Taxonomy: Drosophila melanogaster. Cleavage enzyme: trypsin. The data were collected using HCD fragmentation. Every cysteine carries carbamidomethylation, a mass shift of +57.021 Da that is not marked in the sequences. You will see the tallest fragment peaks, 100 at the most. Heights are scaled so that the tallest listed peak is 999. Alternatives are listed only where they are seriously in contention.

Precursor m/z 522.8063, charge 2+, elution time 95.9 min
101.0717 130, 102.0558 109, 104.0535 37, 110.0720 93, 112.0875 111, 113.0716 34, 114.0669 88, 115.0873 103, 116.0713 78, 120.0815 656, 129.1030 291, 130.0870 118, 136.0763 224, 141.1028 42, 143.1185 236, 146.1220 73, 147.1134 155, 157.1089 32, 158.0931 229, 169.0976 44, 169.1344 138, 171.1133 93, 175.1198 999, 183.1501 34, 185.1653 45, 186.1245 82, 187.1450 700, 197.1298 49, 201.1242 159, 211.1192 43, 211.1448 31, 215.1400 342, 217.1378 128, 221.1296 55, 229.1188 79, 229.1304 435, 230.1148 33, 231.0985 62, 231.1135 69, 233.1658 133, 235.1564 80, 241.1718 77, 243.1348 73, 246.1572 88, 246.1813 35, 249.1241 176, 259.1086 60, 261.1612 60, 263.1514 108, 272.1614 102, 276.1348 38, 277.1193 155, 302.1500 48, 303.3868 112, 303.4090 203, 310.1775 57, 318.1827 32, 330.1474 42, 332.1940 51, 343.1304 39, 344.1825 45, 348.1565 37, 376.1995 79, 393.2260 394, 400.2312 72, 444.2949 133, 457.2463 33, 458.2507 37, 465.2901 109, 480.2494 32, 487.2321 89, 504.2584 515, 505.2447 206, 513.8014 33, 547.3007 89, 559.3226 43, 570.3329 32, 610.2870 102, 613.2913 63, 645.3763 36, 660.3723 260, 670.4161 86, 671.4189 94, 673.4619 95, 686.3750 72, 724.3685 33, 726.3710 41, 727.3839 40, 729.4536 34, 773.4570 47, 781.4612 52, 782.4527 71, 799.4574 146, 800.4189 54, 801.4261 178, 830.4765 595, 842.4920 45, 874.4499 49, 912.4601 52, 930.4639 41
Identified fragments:
- 175.1198: y1 +R
- 444.2949: y4 +GLV
- 559.3226: y5 +D
- 660.3723: y6 +T
- 773.4570: y7 +I
- 830.4765: y8 +G
- 215.1400: b2 +TL
- 272.1614: b3 +G
- 157.1089: y1-H2O
- 158.0931: y1-NH3
- 197.1298: b2-H2O
- 187.1450: a2
- 513.8014: p-H2O²⁺
- 112.0875: imm. R-NH3
Rank 1: TLGITDGLVR (prob. 0.99)
PTMs: none | Formula: C45H81N13O15 | Share of listed intensity explained: 29% | Bonds covered: 6 of 9 | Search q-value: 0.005 | Neutral mass: 1043.598 Da | Residues whose order the peaks leave open: T1-L2, G7-V9